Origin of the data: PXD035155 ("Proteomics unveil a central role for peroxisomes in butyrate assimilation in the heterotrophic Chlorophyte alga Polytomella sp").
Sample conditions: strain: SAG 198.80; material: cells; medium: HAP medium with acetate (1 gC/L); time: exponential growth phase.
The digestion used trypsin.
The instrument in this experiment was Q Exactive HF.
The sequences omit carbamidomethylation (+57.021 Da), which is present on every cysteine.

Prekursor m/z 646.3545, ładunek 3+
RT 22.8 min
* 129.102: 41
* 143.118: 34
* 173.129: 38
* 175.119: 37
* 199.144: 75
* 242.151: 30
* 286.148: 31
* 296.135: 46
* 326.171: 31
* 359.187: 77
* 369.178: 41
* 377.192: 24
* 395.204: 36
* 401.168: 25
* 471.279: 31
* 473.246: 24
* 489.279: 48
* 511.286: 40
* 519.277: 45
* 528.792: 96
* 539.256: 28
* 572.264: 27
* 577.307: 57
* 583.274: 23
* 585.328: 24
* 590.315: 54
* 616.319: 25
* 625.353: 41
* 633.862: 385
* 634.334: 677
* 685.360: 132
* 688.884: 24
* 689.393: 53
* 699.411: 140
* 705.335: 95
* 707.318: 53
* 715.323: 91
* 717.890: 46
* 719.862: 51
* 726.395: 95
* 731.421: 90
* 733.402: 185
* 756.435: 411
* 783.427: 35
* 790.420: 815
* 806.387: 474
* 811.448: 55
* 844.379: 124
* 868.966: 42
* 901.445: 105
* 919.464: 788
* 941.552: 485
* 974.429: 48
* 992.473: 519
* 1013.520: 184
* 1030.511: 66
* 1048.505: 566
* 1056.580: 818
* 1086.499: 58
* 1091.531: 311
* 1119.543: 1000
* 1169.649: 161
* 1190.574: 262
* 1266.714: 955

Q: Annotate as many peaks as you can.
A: {"175.12": "y1", "489.28": "y4", "699.41": "y6", "756.44": "y7", "941.55": "y9", "471.28": "y9^2+", "1056.58": "y10", "528.79": "y10^2+", "1169.65": "y11", "585.33": "y11^2+", "1266.71": "y12", "633.86": "y12^2+", "726.40": "y14^2+", "811.45": "y16^2+", "868.97": "y17^2+", "625.35": "y12-NH3^2+", "688.88": "y13-H2O^2+", "717.89": "y14-NH3^2+", "173.13": "a2", "326.17": "int PID", "511.29": "int PIDGK"}

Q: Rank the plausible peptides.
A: VTDGLGQPIDGKGPLTNVR
Confidence: 0.99

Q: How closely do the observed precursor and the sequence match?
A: With a calculated m/z of 646.3532, the error comes to +2.0 ppm.

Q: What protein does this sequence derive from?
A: ATP synthase subunit alpha (PPAR00522_LOCUS16928, A0A7S0V9Y1, Polytomella parva), residues 163 to 181.

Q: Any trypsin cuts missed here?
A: 1 found, after K12.